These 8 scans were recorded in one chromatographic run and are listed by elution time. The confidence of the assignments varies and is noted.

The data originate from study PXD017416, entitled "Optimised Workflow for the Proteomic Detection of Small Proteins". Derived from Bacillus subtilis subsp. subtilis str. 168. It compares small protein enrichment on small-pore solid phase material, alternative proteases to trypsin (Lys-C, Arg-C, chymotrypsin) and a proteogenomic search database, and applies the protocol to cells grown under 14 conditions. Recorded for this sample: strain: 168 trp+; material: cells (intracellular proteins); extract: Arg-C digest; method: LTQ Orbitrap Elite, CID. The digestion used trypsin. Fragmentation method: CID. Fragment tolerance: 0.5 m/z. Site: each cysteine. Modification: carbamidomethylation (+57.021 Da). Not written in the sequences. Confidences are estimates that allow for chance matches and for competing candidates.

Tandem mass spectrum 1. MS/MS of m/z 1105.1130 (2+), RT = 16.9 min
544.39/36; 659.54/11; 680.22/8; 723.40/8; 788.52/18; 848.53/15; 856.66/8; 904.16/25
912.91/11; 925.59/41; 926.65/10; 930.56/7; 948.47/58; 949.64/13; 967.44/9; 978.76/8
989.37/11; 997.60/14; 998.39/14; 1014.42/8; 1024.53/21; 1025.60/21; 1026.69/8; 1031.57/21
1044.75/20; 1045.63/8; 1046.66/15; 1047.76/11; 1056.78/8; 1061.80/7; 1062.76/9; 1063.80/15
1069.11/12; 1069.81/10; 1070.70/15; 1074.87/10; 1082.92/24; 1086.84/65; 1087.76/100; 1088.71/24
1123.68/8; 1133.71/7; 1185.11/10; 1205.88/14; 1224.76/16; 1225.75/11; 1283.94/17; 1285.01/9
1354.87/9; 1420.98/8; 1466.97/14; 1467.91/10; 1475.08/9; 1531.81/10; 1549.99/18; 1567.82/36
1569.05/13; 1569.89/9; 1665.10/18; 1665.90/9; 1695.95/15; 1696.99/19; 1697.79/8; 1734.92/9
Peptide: TLGLKKTNQTVVHEDNAAIR via the M+1 peak (99%)
Matched peaks:
544.39/36 = y5; 659.54/11 = y6; 680.22/8 = none; 723.40/8 = none; 788.52/18 = y7; 848.53/15 = y15++; 856.66/8 = b8; 904.16/25 = none
912.91/11 = none; 925.59/41 = y8; 926.65/10 = y8 M+1; 930.56/7 = none; 948.47/58 = none; 949.64/13 = none; 967.44/9 = none; 978.76/8 = none
989.37/11 = none; 997.60/14 = y18++; 998.39/14 = none; 1014.42/8 = none; 1024.53/21 = y9; 1025.60/21 = none; 1026.69/8 = none; 1031.57/21 = none
1044.75/20 = none; 1045.63/8 = none; 1046.66/15 = none; 1047.76/11 = none; 1056.78/8 = none; 1061.80/7 = none; 1062.76/9 = none; 1063.80/15 = none
1069.11/12 = none; 1069.81/10 = none; 1070.70/15 = none; 1074.87/10 = none; 1082.92/24 = none; 1086.84/65 = none; 1087.76/100 = none; 1088.71/24 = none
1123.68/8 = y10; 1133.71/7 = none; 1185.11/10 = none; 1205.88/14 = none; 1224.76/16 = y11; 1225.75/11 = y11 M+1; 1283.94/17 = b12; 1285.01/9 = b12 M+1
1354.87/9 = none; 1420.98/8 = b13; 1466.97/14 = y13; 1467.91/10 = y13 M+1; 1475.08/9 = none; 1531.81/10 = none; 1549.99/18 = b14; 1567.82/36 = y14
1569.05/13 = none; 1569.89/9 = none; 1665.10/18 = b15; 1665.90/9 = none; 1695.95/15 = y15; 1696.99/19 = y15 M+1; 1697.79/8 = none; 1734.92/9 = none

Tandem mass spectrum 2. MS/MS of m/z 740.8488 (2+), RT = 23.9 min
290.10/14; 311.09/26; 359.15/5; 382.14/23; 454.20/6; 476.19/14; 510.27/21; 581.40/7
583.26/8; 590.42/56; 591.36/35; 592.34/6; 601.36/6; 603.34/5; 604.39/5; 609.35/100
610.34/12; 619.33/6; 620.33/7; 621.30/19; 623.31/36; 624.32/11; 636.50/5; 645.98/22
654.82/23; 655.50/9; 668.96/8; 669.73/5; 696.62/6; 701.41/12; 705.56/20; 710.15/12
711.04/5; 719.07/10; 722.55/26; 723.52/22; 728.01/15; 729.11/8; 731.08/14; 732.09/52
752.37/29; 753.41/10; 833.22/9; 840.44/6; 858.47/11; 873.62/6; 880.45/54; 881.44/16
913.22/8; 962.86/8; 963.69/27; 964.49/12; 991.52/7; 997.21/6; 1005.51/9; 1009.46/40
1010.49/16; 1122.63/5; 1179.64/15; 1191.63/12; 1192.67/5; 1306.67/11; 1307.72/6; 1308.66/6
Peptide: ATEGLQ[+0.9840]KEFGEDR (99%)
Precursor mass error: -0.7 ppm
Matched peaks:
290.10/14 = y2; 311.09/26 = none; 359.15/5 = b4; 382.14/23 = none; 454.20/6 = b5-H2O; 476.19/14 = y4; 510.27/21 = none; 581.40/7 = y10-H2O++
583.26/8 = b6-H2O; 590.42/56 = y10++; 591.36/35 = none; 592.34/6 = none; 601.36/6 = b6; 603.34/5 = none; 604.39/5 = none; 609.35/100 = none
610.34/12 = none; 619.33/6 = none; 620.33/7 = none; 621.30/19 = none; 623.31/36 = y5; 624.32/11 = y5 M+1; 636.50/5 = none; 645.98/22 = none
654.82/23 = y11++; 655.50/9 = none; 668.96/8 = none; 669.73/5 = none; 696.62/6 = none; 701.41/12 = a7; 705.56/20 = y12++; 710.15/12 = none
711.04/5 = none; 719.07/10 = none; 722.55/26 = none; 723.52/22 = none; 728.01/15 = none; 729.11/8 = none; 731.08/14 = none; 732.09/52 = precursor-H2O++
752.37/29 = y6; 753.41/10 = y6 M+1; 833.22/9 = none; 840.44/6 = b8-H2O; 858.47/11 = b8; 873.62/6 = none; 880.45/54 = y7; 881.44/16 = y7 M+1
913.22/8 = none; 962.86/8 = none; 963.69/27 = none; 964.49/12 = none; 991.52/7 = y8-H2O; 997.21/6 = none; 1005.51/9 = b9; 1009.46/40 = y8
1010.49/16 = y8 M+1; 1122.63/5 = y9; 1179.64/15 = y10; 1191.63/12 = b11; 1192.67/5 = b11 M+1; 1306.67/11 = b12; 1307.72/6 = b12 M+1; 1308.66/6 = y11

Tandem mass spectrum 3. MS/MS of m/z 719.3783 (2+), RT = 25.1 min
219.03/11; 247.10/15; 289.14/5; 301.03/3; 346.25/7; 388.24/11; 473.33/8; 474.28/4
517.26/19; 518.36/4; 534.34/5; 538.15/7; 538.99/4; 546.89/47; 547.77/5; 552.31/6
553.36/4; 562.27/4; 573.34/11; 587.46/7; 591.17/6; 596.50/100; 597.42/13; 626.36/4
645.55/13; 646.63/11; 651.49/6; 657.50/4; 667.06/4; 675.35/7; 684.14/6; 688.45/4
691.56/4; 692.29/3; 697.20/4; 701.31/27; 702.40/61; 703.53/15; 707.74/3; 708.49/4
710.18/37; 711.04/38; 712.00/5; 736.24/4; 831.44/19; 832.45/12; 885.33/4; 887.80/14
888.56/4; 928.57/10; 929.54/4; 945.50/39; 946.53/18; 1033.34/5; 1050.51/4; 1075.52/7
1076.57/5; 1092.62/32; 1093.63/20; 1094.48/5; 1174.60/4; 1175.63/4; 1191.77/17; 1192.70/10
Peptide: FVVFNEGKEVNR (99%)
Precursor mass error: +0.6 ppm
Matched peaks:
219.03/11 = a2; 247.10/15 = b2; 289.14/5 = y2; 301.03/3 = none; 346.25/7 = b3; 388.24/11 = y3; 473.33/8 = y8++; 474.28/4 = none
517.26/19 = y4; 518.36/4 = y4 M+1; 534.34/5 = none; 538.15/7 = none; 538.99/4 = none; 546.89/47 = y9++; 547.77/5 = none; 552.31/6 = none
553.36/4 = none; 562.27/4 = none; 573.34/11 = none; 587.46/7 = none; 591.17/6 = none; 596.50/100 = y10++; 597.42/13 = none; 626.36/4 = none
645.55/13 = none; 646.63/11 = none; 651.49/6 = none; 657.50/4 = none; 667.06/4 = none; 675.35/7 = none; 684.14/6 = none; 688.45/4 = none
691.56/4 = none; 692.29/3 = none; 697.20/4 = none; 701.31/27 = none; 702.40/61 = y6; 703.53/15 = y6 M+1; 707.74/3 = none; 708.49/4 = none
710.18/37 = precursor-H2O++; 711.04/38 = none; 712.00/5 = none; 736.24/4 = b6; 831.44/19 = y7; 832.45/12 = y7 M+1; 885.33/4 = none; 887.80/14 = none
888.56/4 = none; 928.57/10 = none; 929.54/4 = none; 945.50/39 = y8; 946.53/18 = y8 M+1; 1033.34/5 = none; 1050.51/4 = b9; 1075.52/7 = y9-NH3
1076.57/5 = y9-NH3 M+1; 1092.62/32 = y9; 1093.63/20 = y9 M+1; 1094.48/5 = none; 1174.60/4 = y10-NH3; 1175.63/4 = y10-NH3 M+1; 1191.77/17 = y10; 1192.70/10 = y10 M+1

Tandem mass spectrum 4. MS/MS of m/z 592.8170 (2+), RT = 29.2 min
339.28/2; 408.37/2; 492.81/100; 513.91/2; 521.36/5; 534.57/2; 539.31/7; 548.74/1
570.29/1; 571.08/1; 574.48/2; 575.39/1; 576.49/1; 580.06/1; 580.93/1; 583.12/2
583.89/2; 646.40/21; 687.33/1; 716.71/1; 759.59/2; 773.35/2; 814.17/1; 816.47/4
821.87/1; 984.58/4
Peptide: SLPAGIPDGTTR (90%)
Precursor mass error: -0.2 ppm
Matched peaks:
339.28/2 = none; 408.37/2 = none; 492.81/100 = y10++; 513.91/2 = none; 521.36/5 = b6-H2O; 534.57/2 = none; 539.31/7 = b6; 548.74/1 = none
570.29/1 = none; 571.08/1 = none; 574.48/2 = none; 575.39/1 = none; 576.49/1 = none; 580.06/1 = none; 580.93/1 = none; 583.12/2 = none
583.89/2 = none; 646.40/21 = y6; 687.33/1 = none; 716.71/1 = none; 759.59/2 = none; 773.35/2 = none; 814.17/1 = none; 816.47/4 = y8
821.87/1 = none; 984.58/4 = y10

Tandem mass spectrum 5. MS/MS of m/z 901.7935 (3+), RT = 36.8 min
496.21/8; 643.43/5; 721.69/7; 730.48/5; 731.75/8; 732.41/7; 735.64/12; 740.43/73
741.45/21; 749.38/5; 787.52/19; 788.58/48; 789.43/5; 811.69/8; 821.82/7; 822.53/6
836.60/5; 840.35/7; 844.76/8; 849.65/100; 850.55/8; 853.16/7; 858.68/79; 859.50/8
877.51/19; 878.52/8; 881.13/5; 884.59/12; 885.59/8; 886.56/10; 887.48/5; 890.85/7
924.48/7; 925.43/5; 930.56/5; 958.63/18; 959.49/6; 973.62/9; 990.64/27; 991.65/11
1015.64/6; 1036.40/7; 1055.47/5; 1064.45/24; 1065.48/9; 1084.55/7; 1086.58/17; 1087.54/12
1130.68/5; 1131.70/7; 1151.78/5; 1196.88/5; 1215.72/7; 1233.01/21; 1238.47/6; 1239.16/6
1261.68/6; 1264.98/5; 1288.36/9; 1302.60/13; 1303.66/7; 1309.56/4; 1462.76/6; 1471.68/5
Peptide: KVLTN[+0.9840]EEASKLIDMDEVGQEAVQR (70%) / KVLTNEEASKLIDMDEVGQEAVQR via the M+1 peak (15%)
A deamidated peptide is hard to tell from a heavier isotope of the unmodified one.
Matched peaks (best match):
496.21/8 = none; 643.43/5 = none; 721.69/7 = none; 730.48/5 = y6; 731.75/8 = none; 732.41/7 = none; 735.64/12 = none; 740.43/73 = none
741.45/21 = none; 749.38/5 = none; 787.52/19 = y7 or b14++; 788.58/48 = y21+++; 789.43/5 = none; 811.69/8 = none; 821.82/7 = none; 822.53/6 = none
836.60/5 = none; 840.35/7 = none; 844.76/8 = none; 849.65/100 = none; 850.55/8 = none; 853.16/7 = none; 858.68/79 = none; 859.50/8 = none
877.51/19 = none; 878.52/8 = none; 881.13/5 = none; 884.59/12 = none; 885.59/8 = none; 886.56/10 = y8 or b8; 887.48/5 = none; 890.85/7 = none
924.48/7 = none; 925.43/5 = none; 930.56/5 = none; 958.63/18 = none; 959.49/6 = none; 973.62/9 = b9; 990.64/27 = none; 991.65/11 = none
1015.64/6 = y9; 1036.40/7 = none; 1055.47/5 = none; 1064.45/24 = none; 1065.48/9 = none; 1084.55/7 = b10-NH3; 1086.58/17 = none; 1087.54/12 = none
1130.68/5 = y10; 1131.70/7 = y20++; 1151.78/5 = b21++; 1196.88/5 = none; 1215.72/7 = none; 1233.01/21 = none; 1238.47/6 = none; 1239.16/6 = none
1261.68/6 = y11; 1264.98/5 = none; 1288.36/9 = y23++; 1302.60/13 = none; 1303.66/7 = none; 1309.56/4 = none; 1462.76/6 = none; 1471.68/5 = none

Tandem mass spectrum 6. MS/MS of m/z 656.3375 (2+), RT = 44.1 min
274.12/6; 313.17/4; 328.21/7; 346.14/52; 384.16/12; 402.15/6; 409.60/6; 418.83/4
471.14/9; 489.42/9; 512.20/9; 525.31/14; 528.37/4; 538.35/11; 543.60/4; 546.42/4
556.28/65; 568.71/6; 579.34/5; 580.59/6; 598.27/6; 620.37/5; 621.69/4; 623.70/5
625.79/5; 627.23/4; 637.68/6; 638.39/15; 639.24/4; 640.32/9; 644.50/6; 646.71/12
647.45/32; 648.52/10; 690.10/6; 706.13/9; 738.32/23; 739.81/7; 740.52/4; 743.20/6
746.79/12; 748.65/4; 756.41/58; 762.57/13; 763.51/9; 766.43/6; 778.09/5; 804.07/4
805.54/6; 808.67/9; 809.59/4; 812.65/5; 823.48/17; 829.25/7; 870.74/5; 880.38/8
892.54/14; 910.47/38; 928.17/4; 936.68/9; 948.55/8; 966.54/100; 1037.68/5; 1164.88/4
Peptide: SGASVSGPIPLPTE (90%)
Precursor mass error: -8.6 ppm
Matched peaks:
274.12/6 = none; 313.17/4 = none; 328.21/7 = y3-H2O; 346.14/52 = y3; 384.16/12 = b5-H2O; 402.15/6 = b5; 409.60/6 = none; 418.83/4 = none
471.14/9 = b6-H2O; 489.42/9 = b6; 512.20/9 = none; 525.31/14 = none; 528.37/4 = b7-H2O; 538.35/11 = y5-H2O; 543.60/4 = none; 546.42/4 = none
556.28/65 = y5; 568.71/6 = none; 579.34/5 = none; 580.59/6 = none; 598.27/6 = none; 620.37/5 = none; 621.69/4 = none; 623.70/5 = none
625.79/5 = none; 627.23/4 = none; 637.68/6 = none; 638.39/15 = none; 639.24/4 = none; 640.32/9 = none; 644.50/6 = none; 646.71/12 = none
647.45/32 = precursor-H2O++; 648.52/10 = none; 690.10/6 = none; 706.13/9 = none; 738.32/23 = b9-H2O; 739.81/7 = none; 740.52/4 = none; 743.20/6 = none
746.79/12 = none; 748.65/4 = none; 756.41/58 = b9; 762.57/13 = none; 763.51/9 = none; 766.43/6 = y7; 778.09/5 = none; 804.07/4 = none
805.54/6 = y8-H2O; 808.67/9 = none; 809.59/4 = none; 812.65/5 = none; 823.48/17 = y8; 829.25/7 = none; 870.74/5 = none; 880.38/8 = none
892.54/14 = y9-H2O; 910.47/38 = y9; 928.17/4 = none; 936.68/9 = none; 948.55/8 = b11-H2O; 966.54/100 = b11; 1037.68/5 = none; 1164.88/4 = none

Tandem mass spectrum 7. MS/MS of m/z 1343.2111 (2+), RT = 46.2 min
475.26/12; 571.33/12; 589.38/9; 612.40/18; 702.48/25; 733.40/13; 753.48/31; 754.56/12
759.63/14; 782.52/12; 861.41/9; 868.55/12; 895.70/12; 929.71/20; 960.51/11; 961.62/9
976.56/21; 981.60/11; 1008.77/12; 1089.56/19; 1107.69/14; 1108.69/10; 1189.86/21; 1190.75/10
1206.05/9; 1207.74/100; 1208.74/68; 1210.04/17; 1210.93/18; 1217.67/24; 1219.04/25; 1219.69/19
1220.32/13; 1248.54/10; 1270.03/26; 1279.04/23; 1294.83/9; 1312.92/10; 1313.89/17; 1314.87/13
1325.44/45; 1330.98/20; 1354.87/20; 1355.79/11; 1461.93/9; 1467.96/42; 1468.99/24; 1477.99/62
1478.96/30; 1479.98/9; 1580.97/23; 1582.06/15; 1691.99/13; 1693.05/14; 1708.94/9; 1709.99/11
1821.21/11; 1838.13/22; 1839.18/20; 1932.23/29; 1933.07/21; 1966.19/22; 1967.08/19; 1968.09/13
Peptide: GNYTLGIKEQLIFPEIDYDKVTK via the M+1 peak (95%)
Matched peaks:
475.26/12 = none; 571.33/12 = none; 589.38/9 = b6-NH3; 612.40/18 = none; 702.48/25 = b7-NH3; 733.40/13 = none; 753.48/31 = y6; 754.56/12 = y6 M+1
759.63/14 = none; 782.52/12 = none; 861.41/9 = none; 868.55/12 = y7; 895.70/12 = none; 929.71/20 = none; 960.51/11 = none; 961.62/9 = none
976.56/21 = b9; 981.60/11 = y8; 1008.77/12 = none; 1089.56/19 = none; 1107.69/14 = none; 1108.69/10 = none; 1189.86/21 = none; 1190.75/10 = none
1206.05/9 = none; 1207.74/100 = y10; 1208.74/68 = y10 M+1; 1210.04/17 = none; 1210.93/18 = none; 1217.67/24 = b11; 1219.04/25 = none; 1219.69/19 = none
1220.32/13 = none; 1248.54/10 = none; 1270.03/26 = b22++; 1279.04/23 = none; 1294.83/9 = none; 1312.92/10 = b12-H2O; 1313.89/17 = b12-NH3; 1314.87/13 = b12-NH3 M+1
1325.44/45 = none; 1330.98/20 = b12; 1354.87/20 = y11; 1355.79/11 = y11 M+1; 1461.93/9 = none; 1467.96/42 = y12; 1468.99/24 = y12 M+1; 1477.99/62 = b13
1478.96/30 = b13 M+1; 1479.98/9 = none; 1580.97/23 = y13; 1582.06/15 = y13 M+1; 1691.99/13 = y14-NH3; 1693.05/14 = y14-NH3 M+1; 1708.94/9 = y14; 1709.99/11 = y14 M+1
1821.21/11 = none; 1838.13/22 = y15; 1839.18/20 = y15 M+1; 1932.23/29 = b17; 1933.07/21 = b17 M+1; 1966.19/22 = y16; 1967.08/19 = y16 M+1; 1968.09/13 = none

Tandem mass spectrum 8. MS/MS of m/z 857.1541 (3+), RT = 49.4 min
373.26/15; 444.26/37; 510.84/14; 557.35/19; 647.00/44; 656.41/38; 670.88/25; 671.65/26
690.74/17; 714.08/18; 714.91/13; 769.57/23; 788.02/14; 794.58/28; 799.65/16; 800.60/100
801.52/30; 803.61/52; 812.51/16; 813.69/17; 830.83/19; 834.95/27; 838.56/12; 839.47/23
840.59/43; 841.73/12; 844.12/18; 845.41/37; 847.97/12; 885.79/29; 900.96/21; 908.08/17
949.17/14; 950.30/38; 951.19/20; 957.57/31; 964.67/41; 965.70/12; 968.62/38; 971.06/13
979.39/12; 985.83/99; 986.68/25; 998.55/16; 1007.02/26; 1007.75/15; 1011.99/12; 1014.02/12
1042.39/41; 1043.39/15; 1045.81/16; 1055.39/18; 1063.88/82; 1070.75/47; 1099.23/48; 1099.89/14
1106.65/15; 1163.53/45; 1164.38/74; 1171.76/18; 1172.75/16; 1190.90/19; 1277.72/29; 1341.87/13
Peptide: GIPLVEKINPESPNIQAIVIAPTR (90%)
Precursor mass error: -9.1 ppm
Matched peaks:
373.26/15 = y3; 444.26/37 = y4; 510.84/14 = none; 557.35/19 = y5; 647.00/44 = y12++; 656.41/38 = y6; 670.88/25 = none; 671.65/26 = none
690.74/17 = y13++; 714.08/18 = none; 714.91/13 = none; 769.57/23 = y7; 788.02/14 = none; 794.58/28 = y15-H2O++ or y22-H2O+++; 799.65/16 = none; 800.60/100 = y22+++
801.52/30 = none; 803.61/52 = y15++; 812.51/16 = none; 813.69/17 = none; 830.83/19 = none; 834.95/27 = none; 838.56/12 = none; 839.47/23 = none
840.59/43 = y8; 841.73/12 = y8 M+1; 844.12/18 = none; 845.41/37 = none; 847.97/12 = none; 885.79/29 = none; 900.96/21 = b17++; 908.08/17 = none
949.17/14 = none; 950.30/38 = none; 951.19/20 = none; 957.57/31 = b18++; 964.67/41 = b9; 965.70/12 = b9 M+1; 968.62/38 = y9; 971.06/13 = none
979.39/12 = none; 985.83/99 = none; 986.68/25 = none; 998.55/16 = none; 1007.02/26 = b19++; 1007.75/15 = none; 1011.99/12 = none; 1014.02/12 = none
1042.39/41 = none; 1043.39/15 = none; 1045.81/16 = y19++; 1055.39/18 = none; 1063.88/82 = b20++; 1070.75/47 = none; 1099.23/48 = b21++; 1099.89/14 = none
1106.65/15 = none; 1163.53/45 = none; 1164.38/74 = none; 1171.76/18 = none; 1172.75/16 = none; 1190.90/19 = none; 1277.72/29 = b12; 1341.87/13 = none